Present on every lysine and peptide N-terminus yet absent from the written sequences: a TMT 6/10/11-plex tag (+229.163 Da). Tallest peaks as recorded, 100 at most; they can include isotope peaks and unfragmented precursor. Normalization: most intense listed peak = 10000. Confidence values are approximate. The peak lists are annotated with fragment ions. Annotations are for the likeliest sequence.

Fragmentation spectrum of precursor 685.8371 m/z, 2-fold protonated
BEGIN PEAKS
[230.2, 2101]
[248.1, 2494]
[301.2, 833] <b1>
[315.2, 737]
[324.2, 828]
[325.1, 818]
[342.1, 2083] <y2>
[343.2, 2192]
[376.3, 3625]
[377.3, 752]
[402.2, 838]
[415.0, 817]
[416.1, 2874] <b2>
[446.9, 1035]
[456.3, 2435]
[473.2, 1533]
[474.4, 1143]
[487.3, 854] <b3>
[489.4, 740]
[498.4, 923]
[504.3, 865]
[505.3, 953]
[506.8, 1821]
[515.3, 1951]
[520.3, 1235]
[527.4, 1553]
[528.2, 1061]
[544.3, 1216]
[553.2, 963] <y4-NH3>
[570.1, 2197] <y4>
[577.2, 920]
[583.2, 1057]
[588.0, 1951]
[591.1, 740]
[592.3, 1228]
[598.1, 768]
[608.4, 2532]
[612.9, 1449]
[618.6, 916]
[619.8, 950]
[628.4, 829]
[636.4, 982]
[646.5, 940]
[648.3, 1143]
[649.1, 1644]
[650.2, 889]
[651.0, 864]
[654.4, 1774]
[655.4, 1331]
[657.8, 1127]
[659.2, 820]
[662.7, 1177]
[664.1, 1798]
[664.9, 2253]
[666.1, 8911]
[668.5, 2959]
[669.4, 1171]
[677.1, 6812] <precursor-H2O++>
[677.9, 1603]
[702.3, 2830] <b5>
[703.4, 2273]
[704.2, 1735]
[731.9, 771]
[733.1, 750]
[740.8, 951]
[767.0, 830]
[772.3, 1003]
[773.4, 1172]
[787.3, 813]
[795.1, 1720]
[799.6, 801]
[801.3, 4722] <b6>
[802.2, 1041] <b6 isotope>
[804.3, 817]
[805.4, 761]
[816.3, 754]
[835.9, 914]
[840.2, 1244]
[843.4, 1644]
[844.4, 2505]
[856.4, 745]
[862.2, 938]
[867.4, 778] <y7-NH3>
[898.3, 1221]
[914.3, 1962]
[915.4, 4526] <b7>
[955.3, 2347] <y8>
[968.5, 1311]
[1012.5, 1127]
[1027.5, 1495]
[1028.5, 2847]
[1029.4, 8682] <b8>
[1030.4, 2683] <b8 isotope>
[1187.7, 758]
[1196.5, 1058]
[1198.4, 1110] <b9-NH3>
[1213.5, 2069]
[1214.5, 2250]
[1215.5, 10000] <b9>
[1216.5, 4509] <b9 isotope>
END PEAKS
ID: ADATNVNNWH
Confidence in the match: near certain
Modifications: only the fixed ones; Chemical formula: C56[13C]4H88N17[15N]O19; Matched intensity: 34%; Bond coverage: 8 of 9; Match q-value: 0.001; Protein: Activator of 90 kDa heat shock protein ATPase homolog 1 (AHSA1, O95433); Protein positions: 17-26; Peptide ends: one end was not made by the enzyme

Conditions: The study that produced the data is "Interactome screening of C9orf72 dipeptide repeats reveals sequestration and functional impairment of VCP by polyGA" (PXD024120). The specimen is from Homo sapiens. Sample details: strain: HEK293T; material: cells; extract: streptavidin pull-down of biotinylated proteins; mixed conditions: BioID2 alone, BioID2-polyGP, -polyGA, -polyPA, -polyGR, -polyPR, pools. Digestion was done with trypsin. The measurements used Orbitrap Fusion Lumos as the mass spectrometer and CID for fragmentation. Low-resolution MS/MS; allow 0.5 m/z on fragment masses.